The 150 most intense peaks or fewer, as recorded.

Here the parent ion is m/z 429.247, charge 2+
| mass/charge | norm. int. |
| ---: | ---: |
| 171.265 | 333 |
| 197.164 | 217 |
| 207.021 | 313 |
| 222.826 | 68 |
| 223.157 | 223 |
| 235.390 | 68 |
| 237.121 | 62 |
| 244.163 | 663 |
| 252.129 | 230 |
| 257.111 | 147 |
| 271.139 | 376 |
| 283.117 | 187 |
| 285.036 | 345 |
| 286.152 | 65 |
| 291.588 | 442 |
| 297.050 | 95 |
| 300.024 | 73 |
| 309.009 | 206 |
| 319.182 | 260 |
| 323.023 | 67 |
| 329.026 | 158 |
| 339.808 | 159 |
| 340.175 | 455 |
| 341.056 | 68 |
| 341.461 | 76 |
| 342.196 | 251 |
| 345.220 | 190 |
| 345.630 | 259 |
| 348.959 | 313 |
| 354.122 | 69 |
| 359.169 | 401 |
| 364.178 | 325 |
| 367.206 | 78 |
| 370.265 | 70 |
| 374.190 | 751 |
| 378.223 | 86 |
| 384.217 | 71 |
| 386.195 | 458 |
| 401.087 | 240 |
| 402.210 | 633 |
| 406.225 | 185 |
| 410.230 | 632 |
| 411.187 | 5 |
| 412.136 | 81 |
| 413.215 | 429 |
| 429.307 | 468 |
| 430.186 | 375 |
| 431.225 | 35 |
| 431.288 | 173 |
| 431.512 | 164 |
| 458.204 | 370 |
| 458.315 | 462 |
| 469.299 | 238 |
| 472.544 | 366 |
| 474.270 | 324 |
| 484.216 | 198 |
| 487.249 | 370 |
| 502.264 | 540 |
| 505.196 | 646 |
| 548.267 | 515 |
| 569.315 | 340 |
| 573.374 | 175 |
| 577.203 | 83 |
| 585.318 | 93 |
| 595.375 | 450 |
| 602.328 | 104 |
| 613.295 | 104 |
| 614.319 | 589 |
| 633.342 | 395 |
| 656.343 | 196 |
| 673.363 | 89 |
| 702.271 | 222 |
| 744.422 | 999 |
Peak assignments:
244.163: y2
474.270: y4
602.328: y5
673.363: y6
384.217: b4
656.343: y6-NH3
Best hit: LAAQMVPK
Certainty: strong, 90%
Could also be: nothing close
Mods: none | Intensity explained: 7% | Bond coverage: 4 of 7 | Measured neutral mass: 856.479 Da

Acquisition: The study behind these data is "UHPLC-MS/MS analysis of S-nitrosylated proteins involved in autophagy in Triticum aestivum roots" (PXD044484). Derived from Triticum aestivum. Experimental condition: strain: Kazanskaya Yubileinaya; material: root tips; extract: water-soluble proteins, in-gel trypsin digest of excised gel band. The peptides result from digestion with trypsin. Acquisition instrument: timsTOF Pro 2.